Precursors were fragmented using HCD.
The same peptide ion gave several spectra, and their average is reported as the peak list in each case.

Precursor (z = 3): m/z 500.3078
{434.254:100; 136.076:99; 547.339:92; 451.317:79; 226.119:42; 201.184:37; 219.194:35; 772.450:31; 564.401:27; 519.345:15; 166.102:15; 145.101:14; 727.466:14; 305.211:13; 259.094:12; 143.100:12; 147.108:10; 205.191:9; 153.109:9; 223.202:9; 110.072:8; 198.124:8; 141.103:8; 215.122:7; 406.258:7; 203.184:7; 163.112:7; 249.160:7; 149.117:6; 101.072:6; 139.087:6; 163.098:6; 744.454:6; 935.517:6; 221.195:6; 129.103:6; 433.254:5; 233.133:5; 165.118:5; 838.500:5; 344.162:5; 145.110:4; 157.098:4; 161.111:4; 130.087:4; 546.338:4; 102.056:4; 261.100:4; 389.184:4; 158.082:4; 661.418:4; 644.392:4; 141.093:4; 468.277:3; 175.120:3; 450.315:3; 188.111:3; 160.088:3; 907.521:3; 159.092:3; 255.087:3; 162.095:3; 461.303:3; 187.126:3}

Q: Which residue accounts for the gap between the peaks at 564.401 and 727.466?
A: Observed 163.065, residue mass 163.063, matched to tyrosine (Y).

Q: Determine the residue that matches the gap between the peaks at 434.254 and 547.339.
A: The residue matching the gap of 113.085 is leucine or isoleucine (L/I), residue mass 113.084.

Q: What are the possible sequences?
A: (itraq8)-ELPQYIK(itraq8)
Conf.: almost certain
Other possibilities: none close

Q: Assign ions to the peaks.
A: 451.317 y(1), 564.401 y(2), 727.466 y(3), 434.254 b(1), 547.339 b(2), 644.392 b(3), 772.450 b(4), 935.517 b(5), 838.500 y(4)-17, 468.277 y(5)-17^2+, 406.258 a(1), 519.345 a(2), 744.454 a(4), 907.521 a(5), 198.124 int(PQ-28), 226.119 int(PQ), 389.184 int(PQY), 101.072 Q immonium, 102.056 E immonium, 136.076 Y immonium, 305.211 intact tag

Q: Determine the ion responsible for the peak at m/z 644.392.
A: The annotation at m/z 644.392 is b(3), which stands for the first 3 residues (ELP), charge 1+.

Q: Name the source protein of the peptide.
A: Fumarate hydratase class I, anaerobic (fumB, P14407), residues 409 to 415.

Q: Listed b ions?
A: b1, b2, b3, b4 and b5.